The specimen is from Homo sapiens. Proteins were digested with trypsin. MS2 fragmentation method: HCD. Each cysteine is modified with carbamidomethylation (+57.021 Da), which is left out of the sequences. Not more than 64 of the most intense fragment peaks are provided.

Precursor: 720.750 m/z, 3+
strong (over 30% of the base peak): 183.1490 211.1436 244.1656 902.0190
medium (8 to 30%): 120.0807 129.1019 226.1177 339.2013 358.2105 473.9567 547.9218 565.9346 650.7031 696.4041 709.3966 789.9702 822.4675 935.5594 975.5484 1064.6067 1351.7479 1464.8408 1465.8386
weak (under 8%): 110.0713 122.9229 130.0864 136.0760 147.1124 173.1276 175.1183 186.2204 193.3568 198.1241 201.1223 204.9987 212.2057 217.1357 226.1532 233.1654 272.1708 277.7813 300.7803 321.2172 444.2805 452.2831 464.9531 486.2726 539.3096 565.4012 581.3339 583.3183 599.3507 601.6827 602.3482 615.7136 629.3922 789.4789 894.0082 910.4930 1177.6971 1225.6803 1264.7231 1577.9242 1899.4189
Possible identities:
  PLFPQILSSIELLQHSLPK: 0.99
PTMs: none
Molecular formula: C102H166N24O27
Calculated mass: 2159.2354 Da
Share of listed intensity explained: 80%
Bond coverage: 15 of 18
From protein: RAF proto-oncogene serine/threonine-protein kinase (RAF1, P04049)
Taxon: Homo sapiens
Neutral mass: 2159.228 Da
Ion assignments: {"b2": 211.1436, "y16++": 902.0190, "a2": 183.1490, "y2": 244.1656, "int(PQ)": 226.1177, "int(PQI)": 339.2013, "b3": 358.2105, "y9": 1064.6067, "y17++": 975.5484, "y6": 709.3966, "y8": 935.5594, "y12": 1351.7479, "immonium F": 120.0807, "y7": 822.4675, "y17+++": 650.7031, "y13 isotope": 1465.8386, "b6": 696.4041, "y13": 1464.8408, "y1-H2O": 129.1019, "b5": 583.3183, "int(PQIL)": 452.2831, "y11": 1264.7231, "y4": 444.2805, "b11": 1225.6803, "y16+++": 601.6827, "y5": 581.3339, "y14": 1577.9242, "int(LFPQ)": 486.2726, "y10": 1177.6971, "y1": 147.1124, "int(LS-CO)": 173.1276, "immonium H": 110.0713, "y2-H2O": 226.1532, "y1-NH3": 130.0864, "int(PQ-CO)": 198.1241, "int(LS)": 201.1223}